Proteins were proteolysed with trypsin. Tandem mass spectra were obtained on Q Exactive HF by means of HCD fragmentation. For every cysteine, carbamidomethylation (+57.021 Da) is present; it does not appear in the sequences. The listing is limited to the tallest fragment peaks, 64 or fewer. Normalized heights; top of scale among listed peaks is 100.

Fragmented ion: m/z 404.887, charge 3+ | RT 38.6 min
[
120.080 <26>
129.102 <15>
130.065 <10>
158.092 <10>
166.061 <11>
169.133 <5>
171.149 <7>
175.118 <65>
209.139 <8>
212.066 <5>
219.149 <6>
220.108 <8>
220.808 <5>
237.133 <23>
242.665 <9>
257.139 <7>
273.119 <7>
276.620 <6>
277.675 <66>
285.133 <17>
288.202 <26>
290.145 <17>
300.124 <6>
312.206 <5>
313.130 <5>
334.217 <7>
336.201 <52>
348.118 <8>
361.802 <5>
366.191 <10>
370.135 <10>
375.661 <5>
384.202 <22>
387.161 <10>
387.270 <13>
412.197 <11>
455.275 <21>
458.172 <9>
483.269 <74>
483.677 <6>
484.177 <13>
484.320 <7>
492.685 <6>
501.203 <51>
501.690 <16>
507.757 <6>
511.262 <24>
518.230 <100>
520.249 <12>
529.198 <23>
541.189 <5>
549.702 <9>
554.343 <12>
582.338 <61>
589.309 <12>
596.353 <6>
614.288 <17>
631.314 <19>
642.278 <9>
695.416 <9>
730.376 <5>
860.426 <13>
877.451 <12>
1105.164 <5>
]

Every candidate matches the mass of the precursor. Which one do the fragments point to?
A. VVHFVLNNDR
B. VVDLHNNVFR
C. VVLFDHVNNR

A, that is, VVHFVLNNDR. Matched b and y ions stand at 11 for A, 2 for B and 2 for C.

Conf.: 0.99
Peak labels:
- y4, 518.230
- b4, 483.269
- y1, 175.118
- b5, 582.338
- b3, 336.201
- y4-17, 501.203
- imm(F), 120.080
- b9-17(2+), 511.262
- internal-VH, 237.133
- internal-VHF, 384.202
- a4, 455.275
- y5, 631.314
- y5-17, 614.288
- y2, 290.145
- internal-HF, 285.133
- y7-17, 860.426
- a5, 554.343
- y7, 877.451
- y1-17, 158.092
- y3-17, 387.161
- b6, 695.416
- internal-VH-28, 209.139
- internal-HF-28, 257.139
- y2-17, 273.119
- a2, 171.149
- y8(2+), 507.757
- y6, 730.376